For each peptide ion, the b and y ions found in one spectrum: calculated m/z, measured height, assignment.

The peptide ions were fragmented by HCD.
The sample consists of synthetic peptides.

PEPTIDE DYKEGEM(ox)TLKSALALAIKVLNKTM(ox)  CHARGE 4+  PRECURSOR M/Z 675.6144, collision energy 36
166.053	92	y1
267.101	44	y2
279.098	17	b2
395.196	23	y3
407.193	8	b3
425.247	48	y7++
481.789	19	y8++
485.695	4	b8++
509.239	46	y4
517.307	10	y9++
536.235	27	b4
539.664	4	y15+++
573.849	8	y10++
609.368	12	y11++
622.323	92	y5
665.910	6	y12++
685.319	8	b12++
693.378	10	b19+++
701.429	15	y13++
721.391	100	y6
722.074	35	y20+++
741.861	10	b13++
744.945	31	y14++
765.088	60	y21+++
777.379	44	b14++
807.787	40	y22+++
808.992	25	y15++
833.921	19	b15++
849.486	52	y7
869.440	27	b16++
916.058	8	y17++
925.982	6	b17++
962.570	15	y8
1033.607	12	y9
1083.466	8	b9

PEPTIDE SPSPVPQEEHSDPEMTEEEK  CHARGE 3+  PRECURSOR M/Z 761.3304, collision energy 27
147.113	1	y1
185.092	21	b2
272.124	13	b3
276.155	3	y2
369.177	2	b4
405.198	2	y3
468.245	4	b5
496.716	5	y8++
544.754	3	b10++
635.288	3	y5
645.784	6	b12++
666.275	4	y11++
694.310	12	b13++
730.796	2	y12++
766.329	2	y6
795.317	2	y13++
859.346	1	y14++
907.873	100	y15++
957.407	9	y16++
992.424	19	y8
1003.918	1	b18++
1005.933	54	y17++
1049.449	32	y18++
1107.451	4	y9
1194.483	5	y10
1331.542	2	y11

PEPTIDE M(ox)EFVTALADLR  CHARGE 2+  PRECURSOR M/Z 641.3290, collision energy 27
175.119	3	y1
277.085	58	b2
288.203	37	y2
403.230	7	y3
424.154	73	b3
474.267	17	y4
523.222	18	b4
587.351	22	y5
624.270	4	b5
658.388	31	y6
695.307	4	b6
759.436	100	y7
808.391	3	b7
858.504	59	y8
994.455	1	b9
1005.573	52	y9
1134.615	6	y10

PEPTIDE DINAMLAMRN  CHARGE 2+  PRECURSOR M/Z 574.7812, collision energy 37
133.061	15	y1
229.118	49	b2
289.162	14	y2
343.161	73	b3
414.198	42	b4
420.202	24	y3
491.239	69	y4
545.239	3	b5
604.324	100	y5
658.323	1	b6
735.364	84	y6
806.401	59	y7
920.444	67	y8
1016.502	2	b9

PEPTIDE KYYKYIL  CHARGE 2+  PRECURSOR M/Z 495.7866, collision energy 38
132.102	32	y1
245.186	18	y2
292.166	100	b2
373.697	6	b5++
455.229	94	b3
536.344	15	y4
583.324	32	b4
699.408	6	y5
746.387	18	b5
859.471	3	b6
862.471	6	y6

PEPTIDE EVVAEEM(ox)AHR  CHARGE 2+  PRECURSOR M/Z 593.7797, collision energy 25
175.119	15	y1
229.118	62	b2
312.178	11	y2
328.187	22	b3
383.215	9	y3
394.671	4	y6++
399.224	10	b4
430.190	29	y7++
479.724	100	y8++
528.266	5	b5
529.258	10	y9++
530.250	10	y4
657.309	2	b6
659.293	26	y5
788.336	36	y6
804.344	2	b7
859.373	67	y7
875.382	2	b8
958.441	38	y8
1012.440	5	b9

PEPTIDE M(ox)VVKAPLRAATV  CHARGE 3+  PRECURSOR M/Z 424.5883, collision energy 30
118.086	100	y1
219.134	21	y2
247.111	61	b2
321.686	5	b6++
346.180	49	b3
364.227	32	y7++
456.278	9	b8++
463.793	9	y9++
474.274	4	b4
491.797	15	b9++
513.327	42	y10++
517.309	23	y5
527.315	87	b10++
545.312	14	b5
577.839	91	b11++
630.393	16	y6
727.446	51	y7
798.483	24	y8